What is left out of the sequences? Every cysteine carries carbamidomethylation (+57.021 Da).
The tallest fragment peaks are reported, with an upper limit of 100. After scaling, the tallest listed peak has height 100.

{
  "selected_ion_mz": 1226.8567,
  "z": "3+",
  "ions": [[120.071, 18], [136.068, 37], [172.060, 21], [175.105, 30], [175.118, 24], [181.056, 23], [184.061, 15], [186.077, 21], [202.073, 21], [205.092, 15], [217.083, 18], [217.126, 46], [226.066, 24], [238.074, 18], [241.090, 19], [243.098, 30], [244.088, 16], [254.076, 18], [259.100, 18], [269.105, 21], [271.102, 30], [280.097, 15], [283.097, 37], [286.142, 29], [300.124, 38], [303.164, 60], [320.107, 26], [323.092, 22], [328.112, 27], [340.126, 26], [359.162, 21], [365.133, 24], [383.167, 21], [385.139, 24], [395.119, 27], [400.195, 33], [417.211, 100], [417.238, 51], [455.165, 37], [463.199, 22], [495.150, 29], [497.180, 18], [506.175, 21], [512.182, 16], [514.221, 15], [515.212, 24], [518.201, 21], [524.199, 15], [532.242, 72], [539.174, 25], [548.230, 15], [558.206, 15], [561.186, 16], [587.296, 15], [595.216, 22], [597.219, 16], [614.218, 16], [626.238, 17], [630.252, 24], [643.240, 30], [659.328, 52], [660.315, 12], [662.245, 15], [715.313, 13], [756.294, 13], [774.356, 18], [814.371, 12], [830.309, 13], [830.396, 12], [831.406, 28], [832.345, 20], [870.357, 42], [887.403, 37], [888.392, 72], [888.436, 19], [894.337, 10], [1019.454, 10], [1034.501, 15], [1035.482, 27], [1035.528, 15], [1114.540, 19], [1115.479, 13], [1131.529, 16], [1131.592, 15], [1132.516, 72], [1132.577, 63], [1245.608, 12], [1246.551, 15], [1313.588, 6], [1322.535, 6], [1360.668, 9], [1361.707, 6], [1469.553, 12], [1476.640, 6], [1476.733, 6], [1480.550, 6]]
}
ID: NGGGSGSGGYNEGNSGGGQYFGGGQNDNPFGGNQN(deam)NQR, possible, 40%; else NGGGSGSGGYNEGNSGGGQYFGGGQNDNPFGGNQNN(deam)QR, unlikely, 10%; else NGGGSGSGGYNEGNSGGGQYFGGGQNDNPFGGNQNNQ(deam)R, unlikely, 10%
Explained peaks (top candidate): y_1 +R at 175.118 | y_4 +N(deam)NQ at 532.242 | y_5 +Q at 660.315 | y_6 +N at 774.356 | y_8 +GG at 888.392 | y_10 +PF at 1132.516 | y_11 +N at 1246.551 | y_3-NH3 at 400.195 | y_4-NH3 at 515.212 | y_10-NH3 at 1115.479 | b_9-NH3 at 614.218

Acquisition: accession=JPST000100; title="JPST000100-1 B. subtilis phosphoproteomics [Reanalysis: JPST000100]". Species: Bacillus subtilis. Protein cleavage by trypsin. The instrument was TripleTOF 5600.